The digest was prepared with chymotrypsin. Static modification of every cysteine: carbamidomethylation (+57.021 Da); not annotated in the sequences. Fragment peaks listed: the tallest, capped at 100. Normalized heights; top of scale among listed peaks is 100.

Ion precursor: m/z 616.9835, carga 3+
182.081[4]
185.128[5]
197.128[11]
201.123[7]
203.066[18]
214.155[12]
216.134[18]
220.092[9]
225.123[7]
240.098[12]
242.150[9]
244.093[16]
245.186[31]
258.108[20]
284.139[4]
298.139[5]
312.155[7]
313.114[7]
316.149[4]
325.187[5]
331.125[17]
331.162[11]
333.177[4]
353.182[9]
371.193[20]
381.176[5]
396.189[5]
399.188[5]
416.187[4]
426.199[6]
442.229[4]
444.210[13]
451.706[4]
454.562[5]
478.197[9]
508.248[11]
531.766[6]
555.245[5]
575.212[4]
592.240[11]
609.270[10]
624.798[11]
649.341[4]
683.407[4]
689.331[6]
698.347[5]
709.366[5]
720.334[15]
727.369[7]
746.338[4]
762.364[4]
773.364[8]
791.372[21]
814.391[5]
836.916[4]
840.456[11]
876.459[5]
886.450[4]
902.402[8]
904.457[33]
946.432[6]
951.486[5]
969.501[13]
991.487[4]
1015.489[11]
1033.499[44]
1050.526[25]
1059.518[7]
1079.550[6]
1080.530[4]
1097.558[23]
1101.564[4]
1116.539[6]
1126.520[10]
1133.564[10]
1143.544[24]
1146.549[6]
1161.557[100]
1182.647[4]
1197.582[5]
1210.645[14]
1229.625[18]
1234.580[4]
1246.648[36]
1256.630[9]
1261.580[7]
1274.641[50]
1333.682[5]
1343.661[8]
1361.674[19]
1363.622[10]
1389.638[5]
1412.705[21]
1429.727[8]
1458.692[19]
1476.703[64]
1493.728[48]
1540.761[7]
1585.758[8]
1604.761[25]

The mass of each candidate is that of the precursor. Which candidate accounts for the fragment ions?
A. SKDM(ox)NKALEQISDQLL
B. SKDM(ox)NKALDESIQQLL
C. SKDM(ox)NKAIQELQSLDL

It's A: SKDM(ox)NKALEQISDQLL.

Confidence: 0.99
Peak identities:
1161.557,b10
1476.703,b13
1274.641,b11
1033.499,b9
1246.648,a11
904.457,b8
245.186,y2
1604.761,b14
1143.544,b10-H2O
1097.558,b10-CH4SO
1412.705,b13-CH4SO
791.372,b7
258.108,internal EQ
371.193,internal LEQ
1361.674,b12
1458.692,b13-H2O
203.066,internal SD
216.134,b2
331.125,internal SDQ
244.093,internal DQ
720.334,b6
1210.645,b11-CH4SO
969.501,b9-CH4SO
444.210,internal QISD
214.155,internal QI-CO
240.098,internal EQ-H2O
1015.489,b9-H2O
592.240,b5
508.248,b9-H2O 2+
331.162,b3
840.456,b8-CH4SO
1133.564,a10
353.182,internal LEQ-H2O
1256.630,b11-H2O
478.197,b4
242.150,internal QI
773.364,b7-H2O
1343.661,b12-H2O
201.123,internal IS
727.369,b7-CH4SO
1540.761,b14-CH4SO
313.114,internal SDQ-H2O
1333.682,a12
185.128,internal AL
876.459,a8
298.139,internal ISD-H2O
396.189,b7 2+
442.229,internal ALEQ
316.149,internal ISD
886.450,b8-H2O
575.212,b5-NH3